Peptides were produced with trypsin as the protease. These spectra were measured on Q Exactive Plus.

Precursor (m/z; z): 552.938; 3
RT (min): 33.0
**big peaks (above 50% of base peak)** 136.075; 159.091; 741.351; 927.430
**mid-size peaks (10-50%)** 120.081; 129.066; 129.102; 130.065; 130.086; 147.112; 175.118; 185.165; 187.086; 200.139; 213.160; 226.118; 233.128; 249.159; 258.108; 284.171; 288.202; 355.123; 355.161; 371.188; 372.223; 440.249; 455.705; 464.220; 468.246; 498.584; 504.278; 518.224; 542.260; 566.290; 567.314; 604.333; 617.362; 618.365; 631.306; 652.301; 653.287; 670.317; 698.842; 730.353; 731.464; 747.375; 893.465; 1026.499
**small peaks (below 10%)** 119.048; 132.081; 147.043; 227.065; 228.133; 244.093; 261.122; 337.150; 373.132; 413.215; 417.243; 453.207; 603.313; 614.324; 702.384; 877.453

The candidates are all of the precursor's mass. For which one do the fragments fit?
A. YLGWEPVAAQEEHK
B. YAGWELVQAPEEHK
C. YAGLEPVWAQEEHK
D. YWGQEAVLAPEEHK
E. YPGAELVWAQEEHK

The peptide is YPGAELVWAQEEHK (E).

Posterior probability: 0.99
What each peak is:
147.11: y1
284.17: y2
413.22: y3
542.26: y4
670.32: y5
741.35: y6
927.43: y7
464.22: y7++
1026.50: y8
698.84: y12++
747.38: y13++
498.58: y13+++
261.12: b2
518.22: b5
631.31: b6
129.10: y1-H2O
130.09: y1-NH3
652.30: y5-H2O
653.29: y5-NH3
455.71: y7-NH3++
233.13: a2
603.31: a6
129.07: internal GA
185.17: internal LV-CO
213.16: internal LV
226.12: internal PGA
258.11: internal QE
355.16: internal PGAE
468.25: internal PGAEL
567.31: internal PGAELV
136.08: Imm-Y
159.09: Imm-W
Likely co-fragmented peptide: EDQLLSELR (2+, m/z 551.79): y1 175.12, y2 288.20, b3 373.13, y3 417.24, y4 504.28, y5 617.36